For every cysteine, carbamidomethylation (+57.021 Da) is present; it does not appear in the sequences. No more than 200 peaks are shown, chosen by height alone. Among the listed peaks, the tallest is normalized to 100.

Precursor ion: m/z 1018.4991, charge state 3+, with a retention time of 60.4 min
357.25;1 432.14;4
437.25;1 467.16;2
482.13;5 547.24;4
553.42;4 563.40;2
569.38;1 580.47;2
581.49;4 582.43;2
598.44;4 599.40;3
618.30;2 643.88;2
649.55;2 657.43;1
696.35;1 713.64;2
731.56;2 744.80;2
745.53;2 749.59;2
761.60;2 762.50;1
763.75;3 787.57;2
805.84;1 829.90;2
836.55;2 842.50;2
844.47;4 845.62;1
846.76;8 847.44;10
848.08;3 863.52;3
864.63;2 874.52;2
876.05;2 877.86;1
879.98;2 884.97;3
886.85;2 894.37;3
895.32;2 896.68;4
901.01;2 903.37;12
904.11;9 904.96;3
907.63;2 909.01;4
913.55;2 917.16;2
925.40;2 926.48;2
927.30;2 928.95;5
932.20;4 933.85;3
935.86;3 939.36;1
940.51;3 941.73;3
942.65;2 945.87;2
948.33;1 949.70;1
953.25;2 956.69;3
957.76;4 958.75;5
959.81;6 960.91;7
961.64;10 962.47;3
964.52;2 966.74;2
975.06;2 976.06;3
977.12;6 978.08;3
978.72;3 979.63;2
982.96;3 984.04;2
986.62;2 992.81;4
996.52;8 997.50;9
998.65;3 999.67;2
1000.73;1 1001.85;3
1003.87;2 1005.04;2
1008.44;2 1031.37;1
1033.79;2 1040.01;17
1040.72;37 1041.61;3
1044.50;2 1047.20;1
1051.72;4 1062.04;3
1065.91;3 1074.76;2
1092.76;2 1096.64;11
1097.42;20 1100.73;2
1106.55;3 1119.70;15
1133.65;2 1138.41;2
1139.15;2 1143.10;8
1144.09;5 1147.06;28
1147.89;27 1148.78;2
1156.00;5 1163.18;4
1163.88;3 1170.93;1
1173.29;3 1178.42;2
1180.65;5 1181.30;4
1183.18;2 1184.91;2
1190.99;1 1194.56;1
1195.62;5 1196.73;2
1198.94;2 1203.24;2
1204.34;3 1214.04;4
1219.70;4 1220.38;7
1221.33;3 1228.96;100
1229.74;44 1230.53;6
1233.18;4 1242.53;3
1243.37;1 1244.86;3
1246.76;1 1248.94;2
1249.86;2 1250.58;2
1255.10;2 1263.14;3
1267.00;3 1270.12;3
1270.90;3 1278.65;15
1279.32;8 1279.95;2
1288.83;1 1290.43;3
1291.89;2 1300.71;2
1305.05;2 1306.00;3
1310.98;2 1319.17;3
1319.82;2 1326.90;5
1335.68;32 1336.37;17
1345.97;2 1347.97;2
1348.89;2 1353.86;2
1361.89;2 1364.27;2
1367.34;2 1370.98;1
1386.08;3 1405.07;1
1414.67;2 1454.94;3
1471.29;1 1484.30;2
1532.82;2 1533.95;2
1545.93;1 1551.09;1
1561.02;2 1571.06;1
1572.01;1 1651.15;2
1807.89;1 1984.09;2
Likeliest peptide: LGDVNVYTISADLPFAQ(deam)ARWCGAN(deam)GIDK (moderate, 75%)
Precursor neutral mass: 3052.475 Da
Ions assigned: 547.24 (y5); 598.44 (b6); 844.47 (b8-H2O); 845.62 (b8-H2O isotope); 846.76 (y15^2 or y23-H2O^3); 903.37 (y16^2 or b17^2); 960.91 (y17^2); 996.52 (y18^2); 1040.01 (y19^2); 1096.64 (y20^2); 1147.06 (y21^2); 1228.96 (y22^2)

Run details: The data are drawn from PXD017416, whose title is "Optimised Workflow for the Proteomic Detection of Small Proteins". Biological source: Bacillus subtilis subsp. subtilis str. 168. Conditions of this sample: strain: 168 trp+; material: cells (intracellular proteins); extract: Lys-C digest; method: LTQ Orbitrap Elite, CID. Tandem mass spectra were obtained by CID. Fragment masses are of low resolution, good to about 0.5 m/z.